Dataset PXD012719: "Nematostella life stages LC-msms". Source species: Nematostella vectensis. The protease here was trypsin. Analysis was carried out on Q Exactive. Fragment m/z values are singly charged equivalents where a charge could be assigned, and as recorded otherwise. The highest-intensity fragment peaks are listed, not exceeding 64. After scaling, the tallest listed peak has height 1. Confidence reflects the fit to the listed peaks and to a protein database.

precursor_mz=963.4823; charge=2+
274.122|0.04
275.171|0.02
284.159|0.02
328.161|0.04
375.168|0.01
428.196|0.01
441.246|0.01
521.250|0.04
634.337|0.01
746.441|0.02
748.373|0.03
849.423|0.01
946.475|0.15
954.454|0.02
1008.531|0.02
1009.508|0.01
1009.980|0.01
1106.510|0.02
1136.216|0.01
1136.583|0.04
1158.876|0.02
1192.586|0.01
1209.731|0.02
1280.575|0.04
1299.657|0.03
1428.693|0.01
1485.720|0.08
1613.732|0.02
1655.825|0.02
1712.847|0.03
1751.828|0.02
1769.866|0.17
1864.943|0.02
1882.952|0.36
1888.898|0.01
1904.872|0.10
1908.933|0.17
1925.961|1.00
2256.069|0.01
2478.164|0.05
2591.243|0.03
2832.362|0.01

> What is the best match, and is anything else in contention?
(carb)-LGGGLGEYQFDKETLGAK (confidence 90%)

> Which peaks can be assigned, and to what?
275.171: y3 +GAK | 746.441: y7 | 1008.531: y9 +FD | 1136.583: y10 +Q | 1299.657: y11 +Y | 1428.693: y12 +E | 1485.720: y13 +G | 1655.825: y15 +GL | 1712.847: y16 +G | 1769.866: y17 +G | 328.161: b4 | 441.246: b5 +L | 1925.961: precursor

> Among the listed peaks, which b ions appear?
b4 and b5.

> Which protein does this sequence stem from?
Ferritin (NEMVEDRAFT_v1g208427, A7S8I5), residues 231 to 248.

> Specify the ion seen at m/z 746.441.
m/z 746.441 is identified as y7, representing the last 7 residues (KETLGAK), charge 1+.